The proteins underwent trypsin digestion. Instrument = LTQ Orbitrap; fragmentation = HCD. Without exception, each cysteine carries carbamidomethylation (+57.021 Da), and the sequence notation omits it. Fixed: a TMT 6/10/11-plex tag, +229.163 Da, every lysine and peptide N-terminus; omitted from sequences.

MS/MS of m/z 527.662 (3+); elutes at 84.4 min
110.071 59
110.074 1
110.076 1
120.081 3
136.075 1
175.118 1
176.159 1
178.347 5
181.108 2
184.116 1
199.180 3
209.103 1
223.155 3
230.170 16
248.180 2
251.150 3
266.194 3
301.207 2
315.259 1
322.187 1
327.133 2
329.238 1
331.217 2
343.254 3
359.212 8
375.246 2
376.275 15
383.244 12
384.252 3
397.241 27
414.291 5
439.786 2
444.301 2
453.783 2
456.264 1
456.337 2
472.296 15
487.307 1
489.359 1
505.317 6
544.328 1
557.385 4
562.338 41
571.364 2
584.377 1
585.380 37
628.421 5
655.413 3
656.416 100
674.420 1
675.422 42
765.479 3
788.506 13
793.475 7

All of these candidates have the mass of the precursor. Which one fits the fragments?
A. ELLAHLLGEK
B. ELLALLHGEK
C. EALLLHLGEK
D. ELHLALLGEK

A = ELLAHLLGEK. b and y ions matched in the spectrum: 12 for A, 7 for B, 7 for C and 10 for D.

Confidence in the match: 99%
Ions assigned: 110.071 = imm H | 181.108 = internal AH-CO | 209.103 = internal AH | 223.155 = internal HL-CO | 230.170 = cleaved tag | 251.150 = internal HL | 322.187 = internal LAH | 331.217 = a1 | 359.212 = b1 | 376.275 = y1 | 397.241 = b5^2 | 444.301 = a2 | 453.783 = b6^2 | 472.296 = b2 | 487.307 = y2-H2O | 505.317 = y2 | 544.328 = y3-H2O | 557.385 = a3 | 562.338 = y3 | 585.380 = b3 | 628.421 = a4 | 656.416 = b4 | 675.422 = y4 | 765.479 = a5 | 788.506 = y5 | 793.475 = b5